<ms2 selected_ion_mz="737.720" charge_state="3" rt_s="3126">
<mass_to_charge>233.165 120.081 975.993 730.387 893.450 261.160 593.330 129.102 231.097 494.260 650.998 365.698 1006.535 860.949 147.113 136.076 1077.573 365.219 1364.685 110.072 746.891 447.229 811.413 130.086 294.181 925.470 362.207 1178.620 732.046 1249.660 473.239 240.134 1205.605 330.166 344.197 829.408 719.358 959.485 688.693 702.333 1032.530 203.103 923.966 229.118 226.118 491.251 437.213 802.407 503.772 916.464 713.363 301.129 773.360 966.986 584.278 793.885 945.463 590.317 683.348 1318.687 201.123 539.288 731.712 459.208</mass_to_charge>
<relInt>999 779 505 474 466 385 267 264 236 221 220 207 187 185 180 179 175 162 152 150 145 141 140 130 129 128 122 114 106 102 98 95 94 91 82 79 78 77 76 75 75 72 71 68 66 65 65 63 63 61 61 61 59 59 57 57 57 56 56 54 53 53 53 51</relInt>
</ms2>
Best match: FLTEVEKN(deam)ATALYHVEAFK
Estimated confidence: 99%
Modified residues: deamidation on N8 | Formula: C103H155N23O31 | Monoisotopic mass: 2210.1259 Da | Source protein: Multiple inositol polyphosphate phosphatase 1 (MINPP1, Q9UNW1) | Residues: 235-253 | Neutral mass: 2210.138 Da
Ion assignments:
- H immonium, 110.07
- F immonium, 120.08
- y1-H2O, 129.10
- y1-NH3, 130.09
- Y immonium, 136.08
- y1, 147.11
- int(EV-CO), 201.12
- int(TE-CO), 203.10
- int(EV), 229.12
- int(TE), 231.10
- a2, 233.17
- b2, 261.16
- y2, 294.18
- int(YH), 301.13
- int(TEV), 330.17
- b3-H2O, 344.20
- b3, 362.21
- y3, 365.22
- y6++, 365.70
- int(HVEA), 437.21
- y7++, 447.23
- int(TEVE), 459.21
- b4-H2O, 473.24
- b4, 491.25
- y4, 494.26
- y8++, 503.77
- y9++, 539.29
- b5, 590.32
- y5, 593.33
- y17+++, 651.00
- y18+++, 688.69
- y6-NH3, 713.36
- b6, 719.36
- y6, 730.39
- precursor-H2O+++, 731.71
- precursor-NH3+++, 732.05
- y13++, 746.89
- y14-H2O++, 802.41
- y14++, 811.41
- y15++, 860.95
- y7, 893.45
- y16-H2O++, 916.46
- b16++, 923.97
- y16++, 925.47
- b8-NH3, 945.46
- b17++, 959.49
- y17-H2O++, 966.99
- y17++, 975.99
- y8, 1006.54
- y18++, 1032.53
- y9, 1077.57
- y10, 1178.62
- b11, 1205.61
- y11, 1249.66
- b12, 1318.69
- y12, 1364.69

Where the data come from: Organism(s): Homo sapiens. The proteins were cleaved with trypsin. Fragmentation mode: HCD.